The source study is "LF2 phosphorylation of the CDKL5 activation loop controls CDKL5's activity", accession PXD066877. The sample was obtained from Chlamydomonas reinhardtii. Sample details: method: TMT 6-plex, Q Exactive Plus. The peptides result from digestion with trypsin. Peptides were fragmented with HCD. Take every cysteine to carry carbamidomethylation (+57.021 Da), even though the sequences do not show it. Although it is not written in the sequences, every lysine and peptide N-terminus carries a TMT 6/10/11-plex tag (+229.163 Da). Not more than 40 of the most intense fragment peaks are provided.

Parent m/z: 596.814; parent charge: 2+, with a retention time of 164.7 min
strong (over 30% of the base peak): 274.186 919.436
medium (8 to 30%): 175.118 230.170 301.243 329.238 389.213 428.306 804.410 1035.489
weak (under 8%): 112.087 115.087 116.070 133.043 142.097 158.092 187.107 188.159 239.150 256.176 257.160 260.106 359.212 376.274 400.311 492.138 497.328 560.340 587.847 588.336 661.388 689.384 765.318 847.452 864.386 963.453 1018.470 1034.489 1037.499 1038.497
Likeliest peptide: VVCTDDVR, confident
PTMs: only the fixed ones | Formula: C46[13C]4H86N13[15N]O17S | Calculated monoisotopic mass: 1191.6121 Da | Intensity explained: 85% | Bonds covered: 7 of 7 | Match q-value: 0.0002 | Precursor neutral mass: 1191.613 Da | Order not fixed by the main ion series: none
Peak annotations:
175.118 y1
274.186 y2
389.213 y3
765.318 y6
864.386 y7
329.238 b1
428.306 b2
588.336 b3
689.384 b4
804.410 b5
919.436 b6
158.092 y1-NH3
256.176 y2-H2O
257.160 y2-NH3
301.243 a1
400.311 a2
560.340 a3
661.388 a4
260.106 internal VC
492.138 internal CTDD
112.087 Imm-R-NH3
133.043 Imm-C(cam)
230.170 intact tag